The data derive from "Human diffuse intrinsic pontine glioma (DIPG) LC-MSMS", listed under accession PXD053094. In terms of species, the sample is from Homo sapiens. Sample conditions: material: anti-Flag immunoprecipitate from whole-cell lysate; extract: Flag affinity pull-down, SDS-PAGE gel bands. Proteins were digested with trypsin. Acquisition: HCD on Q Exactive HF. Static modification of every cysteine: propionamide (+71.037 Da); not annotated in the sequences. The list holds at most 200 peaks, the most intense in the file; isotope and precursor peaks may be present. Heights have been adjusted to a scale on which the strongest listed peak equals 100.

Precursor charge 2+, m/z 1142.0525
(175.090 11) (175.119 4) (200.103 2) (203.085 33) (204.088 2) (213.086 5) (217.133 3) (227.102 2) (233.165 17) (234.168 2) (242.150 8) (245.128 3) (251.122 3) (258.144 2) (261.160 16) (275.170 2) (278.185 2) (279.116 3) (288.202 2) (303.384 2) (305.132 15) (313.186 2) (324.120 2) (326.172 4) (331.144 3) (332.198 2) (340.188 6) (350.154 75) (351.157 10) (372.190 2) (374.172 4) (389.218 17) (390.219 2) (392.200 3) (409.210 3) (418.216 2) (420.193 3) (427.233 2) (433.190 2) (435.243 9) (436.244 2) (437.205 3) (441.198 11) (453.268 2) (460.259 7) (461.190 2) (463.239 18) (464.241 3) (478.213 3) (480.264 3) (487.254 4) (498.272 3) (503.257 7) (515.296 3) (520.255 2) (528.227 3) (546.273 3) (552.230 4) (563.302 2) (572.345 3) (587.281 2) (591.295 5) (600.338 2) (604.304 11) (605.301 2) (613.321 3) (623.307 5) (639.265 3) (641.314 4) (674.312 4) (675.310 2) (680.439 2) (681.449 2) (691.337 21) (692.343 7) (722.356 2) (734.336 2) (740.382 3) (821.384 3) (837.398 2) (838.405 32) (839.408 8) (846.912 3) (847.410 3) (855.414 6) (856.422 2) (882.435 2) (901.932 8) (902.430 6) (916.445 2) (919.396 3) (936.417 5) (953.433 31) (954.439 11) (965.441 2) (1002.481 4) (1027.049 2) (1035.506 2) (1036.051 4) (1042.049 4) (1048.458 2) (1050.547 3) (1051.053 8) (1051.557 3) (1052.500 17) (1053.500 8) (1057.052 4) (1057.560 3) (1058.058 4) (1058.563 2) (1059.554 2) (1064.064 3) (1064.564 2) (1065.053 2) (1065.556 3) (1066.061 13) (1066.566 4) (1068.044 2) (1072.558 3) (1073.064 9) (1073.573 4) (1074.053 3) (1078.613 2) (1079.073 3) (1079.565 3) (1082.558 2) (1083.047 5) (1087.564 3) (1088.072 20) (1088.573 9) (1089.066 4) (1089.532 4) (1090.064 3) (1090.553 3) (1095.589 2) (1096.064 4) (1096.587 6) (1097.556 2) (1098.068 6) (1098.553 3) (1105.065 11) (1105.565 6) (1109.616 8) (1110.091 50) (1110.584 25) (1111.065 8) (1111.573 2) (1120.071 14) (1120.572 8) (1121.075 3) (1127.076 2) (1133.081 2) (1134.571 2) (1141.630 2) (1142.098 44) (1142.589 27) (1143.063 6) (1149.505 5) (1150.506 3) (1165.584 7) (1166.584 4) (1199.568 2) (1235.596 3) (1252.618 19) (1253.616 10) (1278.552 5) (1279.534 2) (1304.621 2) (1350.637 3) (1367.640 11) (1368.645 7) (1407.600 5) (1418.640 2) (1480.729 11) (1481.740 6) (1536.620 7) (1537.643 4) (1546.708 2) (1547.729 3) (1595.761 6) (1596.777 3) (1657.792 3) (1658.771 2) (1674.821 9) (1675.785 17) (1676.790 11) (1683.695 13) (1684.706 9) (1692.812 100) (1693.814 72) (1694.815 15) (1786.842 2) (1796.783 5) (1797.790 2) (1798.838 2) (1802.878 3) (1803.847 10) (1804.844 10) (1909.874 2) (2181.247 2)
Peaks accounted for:
mz,ion
175.09,a2
203.09,b2
204.09,b2 M+1
213.09,internal PD
233.17,internal FL-CO
234.17,internal FL-CO M+1
242.15,internal LQ
251.12,internal MF-CO
258.14,y2-NH3
261.16,internal FL
275.17,y2
279.12,internal MF
326.17,internal PDL
350.15,b3
351.16,b3 M+1
372.19,y3-NH3
389.22,y3
390.22,y3 M+1
392.20,internal MFL
435.24,a4
436.24,a4 M+1
441.20,internal PDLD
463.24,b4
464.24,b4 M+1
503.26,y4
520.26,internal MFLQ
528.23,internal PDLDS
563.30,a5
587.28,y5-NH3
591.30,b5
604.30,y5
641.31,internal PDLDSL
674.31,y6-NH3
675.31,y6-NH3 M+1
691.34,y6
692.34,y6 M+1
821.38,y7-NH3
838.41,y7
839.41,y7 M+1
846.91,y15++
847.41,y15++ M+1
901.93,y16-H2O++
902.43,y16-H2O++ M+1
953.43,y8
954.44,y8 M+1
1052.50,y9
1053.50,y9 M+1
1165.58,y10
1166.58,y10 M+1
1235.60,y11-NH3
1252.62,y11
1253.62,y11 M+1
1367.64,y12
1368.65,y12 M+1
1480.73,y13
1481.74,y13 M+1
1595.76,y14
1596.78,y14 M+1
1675.79,y15-NH3
1676.79,y15-NH3 M+1
1692.81,y15
1693.81,y15 M+1
1694.82,y15 M+2
1803.85,y16-NH3
1804.84,y16-NH3 M+1
Best candidate: AMFLQPDLDSLVDFSTNNQK
Confidence in the match: 0.99
Mods: none
Chemical formula: C100H155N25O34S
Theoretical neutral mass: 2282.0889 Da
Mass error: +0.7 ppm
Bond coverage: 17 of 19
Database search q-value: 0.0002
Species: Homo sapiens
Stretches of unproven order: A1-M2, Q19-K20